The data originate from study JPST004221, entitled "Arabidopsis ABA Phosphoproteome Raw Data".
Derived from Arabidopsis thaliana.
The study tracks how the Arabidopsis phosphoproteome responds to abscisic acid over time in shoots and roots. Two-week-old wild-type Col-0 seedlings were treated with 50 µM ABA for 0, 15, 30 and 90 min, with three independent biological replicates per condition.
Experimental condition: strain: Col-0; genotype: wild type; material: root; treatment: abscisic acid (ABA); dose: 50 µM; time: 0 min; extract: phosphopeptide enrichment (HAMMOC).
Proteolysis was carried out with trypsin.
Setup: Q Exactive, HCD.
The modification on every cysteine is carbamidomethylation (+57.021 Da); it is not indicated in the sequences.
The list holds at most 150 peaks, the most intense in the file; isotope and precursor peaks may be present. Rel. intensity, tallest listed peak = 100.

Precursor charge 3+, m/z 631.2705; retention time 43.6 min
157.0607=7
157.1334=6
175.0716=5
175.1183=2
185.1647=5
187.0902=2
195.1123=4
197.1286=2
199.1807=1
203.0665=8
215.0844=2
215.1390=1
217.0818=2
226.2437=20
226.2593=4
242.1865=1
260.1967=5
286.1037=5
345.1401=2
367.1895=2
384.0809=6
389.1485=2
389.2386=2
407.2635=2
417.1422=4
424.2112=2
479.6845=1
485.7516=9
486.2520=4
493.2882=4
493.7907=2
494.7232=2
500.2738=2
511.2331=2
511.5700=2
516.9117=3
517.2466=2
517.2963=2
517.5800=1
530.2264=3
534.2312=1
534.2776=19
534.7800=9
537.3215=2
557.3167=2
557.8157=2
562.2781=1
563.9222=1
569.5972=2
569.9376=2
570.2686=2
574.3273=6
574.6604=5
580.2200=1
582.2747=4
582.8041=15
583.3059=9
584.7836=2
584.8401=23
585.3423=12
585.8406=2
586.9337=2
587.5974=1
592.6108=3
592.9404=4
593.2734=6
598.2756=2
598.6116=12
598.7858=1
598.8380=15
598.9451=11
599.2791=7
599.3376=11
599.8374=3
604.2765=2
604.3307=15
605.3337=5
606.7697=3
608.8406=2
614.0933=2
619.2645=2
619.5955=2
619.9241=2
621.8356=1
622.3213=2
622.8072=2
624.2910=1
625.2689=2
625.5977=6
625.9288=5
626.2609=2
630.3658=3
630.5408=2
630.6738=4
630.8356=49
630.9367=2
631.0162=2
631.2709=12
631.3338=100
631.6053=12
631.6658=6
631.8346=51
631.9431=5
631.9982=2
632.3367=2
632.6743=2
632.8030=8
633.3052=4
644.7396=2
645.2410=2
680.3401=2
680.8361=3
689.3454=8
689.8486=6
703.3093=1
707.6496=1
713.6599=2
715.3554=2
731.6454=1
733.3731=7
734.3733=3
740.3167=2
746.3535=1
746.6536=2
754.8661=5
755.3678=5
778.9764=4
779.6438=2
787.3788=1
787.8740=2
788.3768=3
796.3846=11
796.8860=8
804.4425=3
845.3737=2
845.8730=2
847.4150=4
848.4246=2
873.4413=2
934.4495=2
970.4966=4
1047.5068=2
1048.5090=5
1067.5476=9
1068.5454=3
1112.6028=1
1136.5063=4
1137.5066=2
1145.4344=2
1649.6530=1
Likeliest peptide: SDT(ph)MIKDSSNESQEIK (prob. 98%)
Theoretical neutral mass: 1890.7918 Da
Bonds covered: 11 of 15
Protein: Patatin-like protein 1 (PLP1, O23179)
Residues: 399-414
Species: Arabidopsis thaliana
Precursor neutral mass: 1890.790 Da
Order not shown by the fragments: S1-D2, I5-K6, D7-S8, I15-K16
Labelled peaks: a2 = 175.0716, b2 = 203.0665, y2-H2O = 242.1865, y2 = 260.1967, b3-H3PO4 = 286.1037, internal-ESQ = 345.1401, y6 2+ = 367.1895, b3 = 384.0809, y3 = 389.2386, b4-H3PO4 = 417.1422, y7 2+ = 424.2112, b8 2+ = 479.6845, y4-NH3 = 500.2738, y4 = 517.2963, b5-H3PO4 = 530.2264, y14 3+ = 563.9222, b10 2+ = 580.2200, precursor-H3PO4 3+ = 598.6116, precursor-H3PO4 3+ isotope = 598.9451, precursor-H3PO4 3+ 2nd isotope = 599.2791, y5 = 604.3307, y5 isotope = 605.3337, y11-NH3 2+ = 624.2910, precursor-H2O 3+ = 625.2689, precursor-NH3 3+ = 625.5977, precursor-NH3 3+ isotope = 625.9288, precursor-NH3 3+ 2nd isotope = 626.2609, precursor 3+ = 631.2709, precursor 3+ isotope = 631.6053, precursor 3+ 2nd isotope = 631.9431, b11 2+ = 644.7396, b11 2+ isotope = 645.2410, y12-H2O 2+ = 680.3401, y12-NH3 2+ = 680.8361, y12 2+ = 689.3454, y12 2+ isotope = 689.8486, y6-H2O = 715.3554, y6 = 733.3731, y6 isotope = 734.3733, y13-NH3 2+ = 746.3535, y13 2+ = 754.8661, y13 2+ isotope = 755.3678, y14-H3PO4 2+ = 796.3846, y14-H3PO4 2+ isotope = 796.8860, y14 2+ = 845.3737, y14 2+ isotope = 845.8730, y7 = 847.4150, y7 isotope = 848.4246, y8 = 934.4495, y10 = 1136.5063, y10 isotope = 1137.5066